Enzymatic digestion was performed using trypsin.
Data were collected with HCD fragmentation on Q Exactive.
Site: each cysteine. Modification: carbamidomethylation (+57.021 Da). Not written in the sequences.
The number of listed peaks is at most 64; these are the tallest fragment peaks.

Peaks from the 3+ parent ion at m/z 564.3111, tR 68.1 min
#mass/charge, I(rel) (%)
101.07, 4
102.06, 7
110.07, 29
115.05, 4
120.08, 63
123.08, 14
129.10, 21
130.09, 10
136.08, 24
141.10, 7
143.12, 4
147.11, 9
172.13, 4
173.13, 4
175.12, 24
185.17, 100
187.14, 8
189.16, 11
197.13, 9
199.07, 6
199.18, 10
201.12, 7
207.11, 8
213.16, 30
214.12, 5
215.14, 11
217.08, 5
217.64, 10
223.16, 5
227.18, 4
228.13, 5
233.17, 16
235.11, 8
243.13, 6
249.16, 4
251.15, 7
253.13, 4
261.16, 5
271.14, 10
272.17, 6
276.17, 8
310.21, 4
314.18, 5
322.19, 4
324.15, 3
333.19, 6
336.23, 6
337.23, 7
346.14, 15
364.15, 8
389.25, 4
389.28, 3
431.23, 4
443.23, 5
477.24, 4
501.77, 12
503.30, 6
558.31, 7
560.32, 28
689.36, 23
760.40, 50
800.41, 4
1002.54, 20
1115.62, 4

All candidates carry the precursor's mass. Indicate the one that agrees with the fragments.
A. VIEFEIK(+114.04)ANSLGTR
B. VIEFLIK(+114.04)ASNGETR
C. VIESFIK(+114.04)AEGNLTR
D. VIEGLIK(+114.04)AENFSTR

Pick C, VIESFIK(+114.04)AEGNLTR.

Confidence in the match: confident
Peak annotations:
102.06 → Imm-E
120.08 → Imm-F
175.12 → y1
185.17 → a2
187.14 → int. LT-CO
197.13 → int. LT-H2O
199.07 → int. ES-H2O
207.11 → int. SF-CO
213.16 → b2
215.14 → int. LT
217.08 → int. ES
228.13 → int. NL
233.17 → int. FI-CO
235.11 → int. SF
243.13 → int. IE
261.16 → int. FI
276.17 → y2
314.18 → int. K(+114.04)A
346.14 → int. ESF-H2O
364.15 → int. ESF
389.25 → y3
443.23 → int. K(+114.04)AE
477.24 → int. IESF
501.77 → y8 2+
503.30 → y4
558.31 → y9 2+
560.32 → y5
689.36 → y6
760.40 → y7
1002.54 → y8
1115.62 → y9